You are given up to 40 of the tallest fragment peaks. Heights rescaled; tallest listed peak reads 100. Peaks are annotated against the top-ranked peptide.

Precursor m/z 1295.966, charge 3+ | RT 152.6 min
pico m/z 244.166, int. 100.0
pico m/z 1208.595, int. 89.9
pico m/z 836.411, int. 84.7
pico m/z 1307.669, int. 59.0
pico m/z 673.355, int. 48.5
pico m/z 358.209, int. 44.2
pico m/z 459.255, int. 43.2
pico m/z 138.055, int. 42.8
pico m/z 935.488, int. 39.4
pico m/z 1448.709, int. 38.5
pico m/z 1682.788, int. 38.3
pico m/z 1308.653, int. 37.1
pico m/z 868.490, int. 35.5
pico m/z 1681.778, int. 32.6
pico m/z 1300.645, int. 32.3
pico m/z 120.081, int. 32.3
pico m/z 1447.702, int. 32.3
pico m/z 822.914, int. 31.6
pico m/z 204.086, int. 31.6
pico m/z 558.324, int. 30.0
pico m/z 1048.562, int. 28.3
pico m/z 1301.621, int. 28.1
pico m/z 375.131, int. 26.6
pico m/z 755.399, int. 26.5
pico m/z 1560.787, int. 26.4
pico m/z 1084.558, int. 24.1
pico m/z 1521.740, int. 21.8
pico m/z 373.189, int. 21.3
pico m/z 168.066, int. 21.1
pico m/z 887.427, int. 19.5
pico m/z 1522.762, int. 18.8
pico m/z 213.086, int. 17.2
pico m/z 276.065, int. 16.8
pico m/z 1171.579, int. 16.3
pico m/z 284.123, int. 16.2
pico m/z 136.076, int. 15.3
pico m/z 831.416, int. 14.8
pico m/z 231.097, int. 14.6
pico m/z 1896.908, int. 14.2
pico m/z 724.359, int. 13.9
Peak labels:
  120.081 imm F
  136.076 imm Y
  213.086 int. TE-H2O
  231.097 int. TE
  244.166 y2
  276.065 int. C[Carbamidomethyl]D
  358.209 y3
  373.189 int. VC[Carbamidomethyl]L
  375.131 int. C[Carbamidomethyl]DV
  459.255 y4
  558.324 y5
  673.355 y6
  724.359 b12^2
  755.399 b6
  831.416 b14^2
  836.411 y7
  868.490 b7
  935.488 y8
  1048.562 y9
  1084.558 b9
  1171.579 b10
  1208.595 y10
  1300.645 b11
  1307.669 y11
  1447.702 b12
  1448.709 b12+i
  1521.740 y13
  1560.787 b13
  1681.778 y14
  1682.788 y14+i
Assignment: YLLLHDISESEFLTEAETIC[Carbamidomethyl]DVVC[Carbamidomethyl]LVYDVTNPK [high, 99%]
Mods: carbamidomethylation on C20 and carbamidomethylation on C24
Chemical formula: C173H269N39O58S2
Matched intensity: 80%
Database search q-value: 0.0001
Source protein: Mitochondrial Rho GTPase 1 (Rhot1, Q8BG51)
Position in protein: 483-515

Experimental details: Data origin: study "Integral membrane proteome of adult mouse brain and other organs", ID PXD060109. The biological material was derived from Mus musculus. Label-free quantitative proteomics of integral membrane fractions from brain and other organs of adult wild-type mice, used to compare the abundance of calcium transport systems (PMCA, NCX, SERCA) across tissues. There is one run per tissue. The proteins had been digested by trypsin.